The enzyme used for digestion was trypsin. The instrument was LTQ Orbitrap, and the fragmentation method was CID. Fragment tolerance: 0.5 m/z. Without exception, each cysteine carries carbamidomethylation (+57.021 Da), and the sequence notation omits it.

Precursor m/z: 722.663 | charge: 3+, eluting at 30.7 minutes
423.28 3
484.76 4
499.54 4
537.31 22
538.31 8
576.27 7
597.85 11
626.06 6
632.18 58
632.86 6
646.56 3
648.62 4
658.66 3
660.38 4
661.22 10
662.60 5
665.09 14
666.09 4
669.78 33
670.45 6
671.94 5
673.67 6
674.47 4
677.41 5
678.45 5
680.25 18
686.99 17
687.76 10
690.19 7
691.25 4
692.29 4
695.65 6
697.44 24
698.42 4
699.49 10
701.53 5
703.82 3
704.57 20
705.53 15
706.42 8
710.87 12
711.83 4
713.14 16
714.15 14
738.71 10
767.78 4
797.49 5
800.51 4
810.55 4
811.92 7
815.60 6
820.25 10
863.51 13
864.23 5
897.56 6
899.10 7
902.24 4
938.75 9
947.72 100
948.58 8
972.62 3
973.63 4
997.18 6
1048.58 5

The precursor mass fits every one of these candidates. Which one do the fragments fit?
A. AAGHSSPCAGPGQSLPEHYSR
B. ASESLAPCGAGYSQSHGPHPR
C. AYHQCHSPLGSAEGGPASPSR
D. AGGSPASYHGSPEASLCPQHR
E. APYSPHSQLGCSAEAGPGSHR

Answer D: AGGSPASYHGSPEASLCPQHR.

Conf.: very high
Fragment matches: 537.31 (y4), 538.31 (y4 iso1), 597.85 (y10(2+)), 632.18 (y17(3+)), 669.78 (y12(2+)), 680.25 (y5-NH3 or y19(3+)), 697.44 (y5), 698.42 (y5 iso1), 738.71 (y13(2+)), 820.25 (y14(2+)), 863.51 (y15(2+)), 897.56 (y7), 899.10 (y16(2+)), 947.72 (y17(2+))